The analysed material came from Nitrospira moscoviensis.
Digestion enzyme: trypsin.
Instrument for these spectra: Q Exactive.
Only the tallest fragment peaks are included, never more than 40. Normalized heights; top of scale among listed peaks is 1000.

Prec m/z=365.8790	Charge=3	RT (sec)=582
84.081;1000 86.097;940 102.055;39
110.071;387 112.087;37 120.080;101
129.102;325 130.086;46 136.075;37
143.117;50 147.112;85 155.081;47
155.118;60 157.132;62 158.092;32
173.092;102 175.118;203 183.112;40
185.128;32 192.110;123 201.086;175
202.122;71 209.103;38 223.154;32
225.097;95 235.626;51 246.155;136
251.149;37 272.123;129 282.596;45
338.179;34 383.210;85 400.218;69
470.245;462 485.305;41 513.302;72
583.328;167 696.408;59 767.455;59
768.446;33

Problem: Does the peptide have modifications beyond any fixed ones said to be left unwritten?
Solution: The answer is no.

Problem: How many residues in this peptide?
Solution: Peptide length = 10 residues.

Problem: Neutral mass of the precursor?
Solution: Neutral mass: 1094.615 Da; formula: (m/z − 1.00728) × 3.

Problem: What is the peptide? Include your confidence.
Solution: KAEALISHAR (very strong)

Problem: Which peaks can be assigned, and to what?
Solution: 175.118: y1; 246.155: y2; 383.210: y3; 192.110: y3++; 470.245: y4; 235.626: y4++; 583.328: y5; 696.408: y6; 767.455: y7; 400.218: b4; 513.302: b5; 158.092: y1-NH3; 183.112: b2-NH3; 485.305: a5; 157.132: int(AL-CO); 173.092: int(AE-CO); 185.128: int(AL); 201.086: int(AE); 209.103: int(HA); 225.097: int(SH); 272.123: int(AEA); 338.179: int(ISH); 84.081: imm K-NH3; 86.097: imm L/I; 102.055: imm E; 110.071: imm H; 112.087: imm R-NH3